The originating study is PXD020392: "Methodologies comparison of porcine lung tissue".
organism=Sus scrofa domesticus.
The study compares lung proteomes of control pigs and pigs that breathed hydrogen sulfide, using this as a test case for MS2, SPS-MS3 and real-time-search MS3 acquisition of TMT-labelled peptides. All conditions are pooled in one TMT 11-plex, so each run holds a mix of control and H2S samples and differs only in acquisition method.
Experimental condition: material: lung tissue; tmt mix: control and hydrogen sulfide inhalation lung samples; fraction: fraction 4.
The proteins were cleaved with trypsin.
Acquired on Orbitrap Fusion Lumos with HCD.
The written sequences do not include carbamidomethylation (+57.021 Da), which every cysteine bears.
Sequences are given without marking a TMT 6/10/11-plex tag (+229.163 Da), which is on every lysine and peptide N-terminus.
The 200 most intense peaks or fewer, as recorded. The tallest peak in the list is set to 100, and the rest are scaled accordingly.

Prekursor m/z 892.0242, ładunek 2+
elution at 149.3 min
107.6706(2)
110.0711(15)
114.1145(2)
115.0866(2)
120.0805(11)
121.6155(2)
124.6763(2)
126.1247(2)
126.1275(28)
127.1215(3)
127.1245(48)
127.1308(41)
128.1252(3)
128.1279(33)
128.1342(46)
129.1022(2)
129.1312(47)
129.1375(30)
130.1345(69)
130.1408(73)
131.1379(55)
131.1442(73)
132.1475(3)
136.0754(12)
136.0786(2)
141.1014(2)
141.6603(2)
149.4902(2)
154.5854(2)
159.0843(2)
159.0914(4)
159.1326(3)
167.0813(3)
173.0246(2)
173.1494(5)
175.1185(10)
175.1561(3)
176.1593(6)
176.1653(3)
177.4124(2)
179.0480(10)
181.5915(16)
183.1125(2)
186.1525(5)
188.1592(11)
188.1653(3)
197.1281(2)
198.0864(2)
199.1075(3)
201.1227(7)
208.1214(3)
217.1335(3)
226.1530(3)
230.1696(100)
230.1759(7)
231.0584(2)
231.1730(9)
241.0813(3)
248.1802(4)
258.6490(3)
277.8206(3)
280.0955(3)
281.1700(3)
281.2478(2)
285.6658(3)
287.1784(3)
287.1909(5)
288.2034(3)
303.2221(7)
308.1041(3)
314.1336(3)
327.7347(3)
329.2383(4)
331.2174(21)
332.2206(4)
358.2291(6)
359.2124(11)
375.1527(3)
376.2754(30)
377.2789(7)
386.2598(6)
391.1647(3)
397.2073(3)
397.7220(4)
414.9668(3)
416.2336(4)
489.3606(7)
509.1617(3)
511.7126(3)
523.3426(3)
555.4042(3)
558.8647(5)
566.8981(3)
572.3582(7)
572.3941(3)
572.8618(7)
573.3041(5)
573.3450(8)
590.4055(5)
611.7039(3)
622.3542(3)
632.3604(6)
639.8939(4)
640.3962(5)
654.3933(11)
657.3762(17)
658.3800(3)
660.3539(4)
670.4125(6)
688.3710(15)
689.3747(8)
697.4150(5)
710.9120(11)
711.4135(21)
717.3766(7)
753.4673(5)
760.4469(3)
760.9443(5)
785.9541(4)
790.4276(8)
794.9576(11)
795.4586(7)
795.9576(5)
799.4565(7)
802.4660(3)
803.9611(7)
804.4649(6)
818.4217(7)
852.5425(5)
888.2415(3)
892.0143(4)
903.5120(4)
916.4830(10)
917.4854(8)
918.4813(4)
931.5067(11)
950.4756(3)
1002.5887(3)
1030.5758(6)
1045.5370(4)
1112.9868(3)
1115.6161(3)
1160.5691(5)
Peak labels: 120.0805 immonium F, 126.1247 reporter, 126.1275 reporter, 127.1215 reporter, 127.1245 reporter, 127.1308 reporter, 128.1252 reporter, 128.1279 reporter, 128.1342 reporter, 129.1312 reporter, 129.1375 reporter, 130.1345 reporter, 130.1408 reporter, 131.1379 reporter, 131.1442 reporter, 132.1475 reporter 13C, 136.0754 immonium Y, 230.1696 tag ion, 231.1730 tag ion 13C, 331.2174 a1, 332.2206 a1 13C, 359.2124 b1, 376.2754 y1, 377.2789 y1 13C, 416.2336 b2, 489.3606 y2, 572.3941 y3-H2O, 590.4055 y3, 632.3604 a4, 660.3539 b4, 717.3766 b5, 753.4673 y4, 790.4276 a6, 818.4217 b6, 852.5425 y5, 903.5120 a7, 931.5067 b7, 1030.5758 b8
Proposed sequence: EGPFGTLVYTIK (near certain)
Precursor mass error: +0.3 ppm; Share of listed intensity explained: 62%; Bonds covered: 10 of 11; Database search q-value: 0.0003
Probable co-eluting peptide: TIEDLDENQLKDEFFK (3+), giving 523.3426 y2, 573.3450 b3, 670.4125 y3, 688.3710 b4, 799.4565 y4, 916.4830 b6